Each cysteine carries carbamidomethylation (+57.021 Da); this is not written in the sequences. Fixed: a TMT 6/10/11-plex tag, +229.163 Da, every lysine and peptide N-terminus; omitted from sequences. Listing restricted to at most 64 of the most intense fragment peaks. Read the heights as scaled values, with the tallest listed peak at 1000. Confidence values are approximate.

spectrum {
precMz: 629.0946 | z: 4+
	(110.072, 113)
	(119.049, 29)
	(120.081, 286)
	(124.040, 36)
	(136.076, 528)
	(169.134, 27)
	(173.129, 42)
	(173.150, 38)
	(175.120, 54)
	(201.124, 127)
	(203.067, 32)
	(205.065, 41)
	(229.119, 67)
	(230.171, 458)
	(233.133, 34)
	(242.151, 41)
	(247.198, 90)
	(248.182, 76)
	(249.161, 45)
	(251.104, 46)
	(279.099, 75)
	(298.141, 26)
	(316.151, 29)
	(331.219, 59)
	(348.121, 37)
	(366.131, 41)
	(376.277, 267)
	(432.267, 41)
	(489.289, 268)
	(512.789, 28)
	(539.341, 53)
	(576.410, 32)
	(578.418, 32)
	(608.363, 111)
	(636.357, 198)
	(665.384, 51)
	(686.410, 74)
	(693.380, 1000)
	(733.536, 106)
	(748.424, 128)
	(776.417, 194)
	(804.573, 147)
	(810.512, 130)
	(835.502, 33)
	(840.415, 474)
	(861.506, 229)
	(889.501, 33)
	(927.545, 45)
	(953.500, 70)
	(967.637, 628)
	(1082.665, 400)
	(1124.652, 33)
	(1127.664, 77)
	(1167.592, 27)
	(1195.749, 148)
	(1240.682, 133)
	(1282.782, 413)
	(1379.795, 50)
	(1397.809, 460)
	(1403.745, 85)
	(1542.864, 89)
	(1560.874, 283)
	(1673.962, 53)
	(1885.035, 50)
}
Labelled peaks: 376.28 = y1 | 733.54 = y2 | 804.57 = y3 | 967.64 = y4 | 1082.67 = y5 | 1195.75 = y6 | 1282.78 = y7 | 1397.81 = y8 | 1560.87 = y9 | 1673.96 = y10 | 331.22 = b1 | 432.27 = b2 | 489.29 = b3 | 636.36 = b4 | 693.38 = b5 | 840.42 = b6 | 953.50 = b7 | 1379.80 = y8-H2O | 1542.86 = y9-H2O | 776.42 = b6-CH4SO | 889.50 = b7-CH4SO | 1167.59 = b9-CH4SO | 608.36 = a4 | 665.38 = a5 | 173.13 = int(SL-CO) | 201.12 = int(SL) | 203.07 = int(DS) | 205.07 = int(GM[+15.9949]) | 229.12 = int(LD) | 251.10 = int(YD-CO) | 279.10 = int(YD) | 298.14 = int(DSL-H2O) | 316.15 = int(DSL) | 348.12 = int(YDS-H2O) | 366.13 = int(YDS) | 120.08 = immonium F | 136.08 = immonium Y | 230.17 = tag ion
Assignment: TTGFGM[+15.9949]IYDSLDYAKK (confident)
Molecular formula: C106[13C]12H184N21[15N]3O33S
Calculated monoisotopic mass: 2512.3492 Da
Precursor mass error: +0.0 ppm
Explained intensity: 81%
Measured neutral mass: 2512.349 Da
Residues whose order the peaks leave open: none

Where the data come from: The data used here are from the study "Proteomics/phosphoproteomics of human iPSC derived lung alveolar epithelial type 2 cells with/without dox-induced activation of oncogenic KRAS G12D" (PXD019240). Organism: Homo sapiens. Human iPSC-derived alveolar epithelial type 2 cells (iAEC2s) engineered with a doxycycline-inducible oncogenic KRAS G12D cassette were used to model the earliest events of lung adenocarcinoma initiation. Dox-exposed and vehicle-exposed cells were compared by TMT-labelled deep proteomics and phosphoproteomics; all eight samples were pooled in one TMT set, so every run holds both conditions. Experimental condition: strain: iPSC line with NKX2-1 GFP and SFTPC tdTomato reporters; material: iPSC-derived alveolar epithelial type 2 cells; genotype: doxycycline-inducible KRAS G12D in AAVS1; extract: whole proteome; tmt mix: doxycycline vs vehicle. The proteins had been digested by trypsin. Run on Q Exactive HF-X. The software merged each recognised isotope cluster into one peak at charge 1.